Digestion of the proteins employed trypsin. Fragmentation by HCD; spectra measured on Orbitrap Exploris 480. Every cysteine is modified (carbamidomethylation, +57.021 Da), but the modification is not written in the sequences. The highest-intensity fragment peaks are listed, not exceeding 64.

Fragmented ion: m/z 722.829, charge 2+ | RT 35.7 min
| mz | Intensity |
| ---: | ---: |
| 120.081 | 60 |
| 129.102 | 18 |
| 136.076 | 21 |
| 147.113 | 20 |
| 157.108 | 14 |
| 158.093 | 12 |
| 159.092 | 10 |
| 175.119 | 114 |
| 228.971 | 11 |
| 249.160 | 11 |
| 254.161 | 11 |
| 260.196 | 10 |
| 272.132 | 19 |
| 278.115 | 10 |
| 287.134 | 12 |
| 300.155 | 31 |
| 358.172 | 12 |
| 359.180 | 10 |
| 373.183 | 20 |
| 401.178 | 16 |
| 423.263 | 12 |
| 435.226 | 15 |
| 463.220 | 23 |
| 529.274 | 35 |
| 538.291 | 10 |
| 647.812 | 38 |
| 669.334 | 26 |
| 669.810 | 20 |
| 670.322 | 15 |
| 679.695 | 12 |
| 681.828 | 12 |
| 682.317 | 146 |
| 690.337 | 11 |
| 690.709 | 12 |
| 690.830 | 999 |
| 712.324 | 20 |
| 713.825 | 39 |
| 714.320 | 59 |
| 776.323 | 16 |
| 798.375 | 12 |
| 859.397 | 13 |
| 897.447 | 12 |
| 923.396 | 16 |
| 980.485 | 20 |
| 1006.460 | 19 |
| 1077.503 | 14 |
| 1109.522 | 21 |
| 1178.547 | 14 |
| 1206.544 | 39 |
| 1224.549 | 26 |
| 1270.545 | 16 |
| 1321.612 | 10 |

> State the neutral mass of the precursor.
By the relation M = (m/z − 1.00728) × 2, M is 1443.643 Da.

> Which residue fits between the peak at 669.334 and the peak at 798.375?
Observed difference: 129.041. Matching residue: glutamate (E). Residue mass: 129.043.

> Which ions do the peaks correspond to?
{"175.119": "y1", "669.334": "y5", "798.375": "y6", "897.447": "y7", "272.132": "b2", "401.178": "b3", "776.323": "b6", "923.396": "b7", "1270.545": "b10", "157.108": "y1-H2O", "158.093": "y1-NH3", "287.134": "y2-NH3", "358.172": "y3-NH3", "980.485": "y8-CH4SO", "1109.522": "y9-CH4SO", "1224.549": "y10-CH4SO", "712.324": "b6-CH4SO", "859.397": "b7-CH4SO", "1006.460": "b8-CH4SO", "1077.503": "b9-CH4SO", "1206.544": "b10-CH4SO", "373.183": "a3", "690.830": "precursor-CH4SO²⁺", "713.825": "precursor-H2O²⁺", "714.320": "precursor-NH3²⁺", "120.081": "immonium F"}

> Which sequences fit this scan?
RDEM[+15.9949]VEFFAER
Confidence in the match: 99%
Alternative assignments: n/a